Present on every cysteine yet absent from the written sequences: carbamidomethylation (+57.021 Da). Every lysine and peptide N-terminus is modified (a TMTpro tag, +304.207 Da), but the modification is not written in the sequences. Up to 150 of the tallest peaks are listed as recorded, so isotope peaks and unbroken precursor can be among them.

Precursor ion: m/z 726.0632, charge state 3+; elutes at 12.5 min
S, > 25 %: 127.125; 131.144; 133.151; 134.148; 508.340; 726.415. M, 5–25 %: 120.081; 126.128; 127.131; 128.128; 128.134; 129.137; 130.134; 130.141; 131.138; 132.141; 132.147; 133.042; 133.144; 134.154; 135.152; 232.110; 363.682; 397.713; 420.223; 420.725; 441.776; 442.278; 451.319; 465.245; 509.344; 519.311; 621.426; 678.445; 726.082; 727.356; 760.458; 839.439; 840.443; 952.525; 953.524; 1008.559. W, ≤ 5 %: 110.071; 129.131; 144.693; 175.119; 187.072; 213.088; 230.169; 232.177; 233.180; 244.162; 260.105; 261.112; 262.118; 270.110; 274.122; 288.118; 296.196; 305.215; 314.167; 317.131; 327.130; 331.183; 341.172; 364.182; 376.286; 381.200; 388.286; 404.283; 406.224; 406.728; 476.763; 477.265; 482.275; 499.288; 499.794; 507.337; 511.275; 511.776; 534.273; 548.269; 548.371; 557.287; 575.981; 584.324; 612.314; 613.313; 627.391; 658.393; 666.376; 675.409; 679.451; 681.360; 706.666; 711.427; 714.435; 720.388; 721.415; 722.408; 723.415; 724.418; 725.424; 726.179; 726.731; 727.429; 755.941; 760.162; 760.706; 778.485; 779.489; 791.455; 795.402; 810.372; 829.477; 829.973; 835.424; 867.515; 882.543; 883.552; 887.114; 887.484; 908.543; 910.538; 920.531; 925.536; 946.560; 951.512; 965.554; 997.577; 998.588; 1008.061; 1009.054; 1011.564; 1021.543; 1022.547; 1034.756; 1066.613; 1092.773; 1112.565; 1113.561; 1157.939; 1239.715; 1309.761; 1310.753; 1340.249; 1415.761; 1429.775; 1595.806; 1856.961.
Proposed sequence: CFNILCVGETGIGK (65%); CFNILCVGETGLGK (35%)
These differ only by I and L, which have the same mass.
Peak labels for the leading candidate: imm(F) (120.08), reporter ion (126.13), reporter ion (127.13), reporter ion (127.13), reporter ion (128.13), reporter ion (128.13), reporter ion (129.13), reporter ion (129.14), reporter ion (130.13), reporter ion (130.14), reporter ion (131.14), reporter ion (131.14), reporter ion (132.14), reporter ion (132.15), imm(C(cam)) (133.04), reporter ion (133.14), reporter ion (133.15), reporter ion (134.15), reporter ion (134.15), reporter ion (135.15), int(GET-H2O) (270.11), int(GET) (288.12), intact tag (305.22), y1 (451.32), b1 (465.25), y2 (508.34), y2 isotope (509.34), a2 (584.32), b2 (612.31), b2 isotope (613.31), y3 (621.43), y4 (678.45), y4 isotope (679.45), prec-NH3+++ (720.39), y5 (779.49), b4 (839.44), b4 isotope (840.44), y6 (908.54), b5 (952.53), b5 isotope (953.52), y7 (965.55), b6 (1112.57), b6 isotope (1113.56)

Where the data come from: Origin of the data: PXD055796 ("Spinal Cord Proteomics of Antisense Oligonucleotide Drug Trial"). Organism(s): Homo sapiens. Sample details: run type: fraction series; material: spinal cord tissue; extract: high-pH reversed-phase peptide fraction; fraction: 23. Protein cleavage by trypsin. The instrument in this experiment was Orbitrap Astral; ions were fragmented by HCD.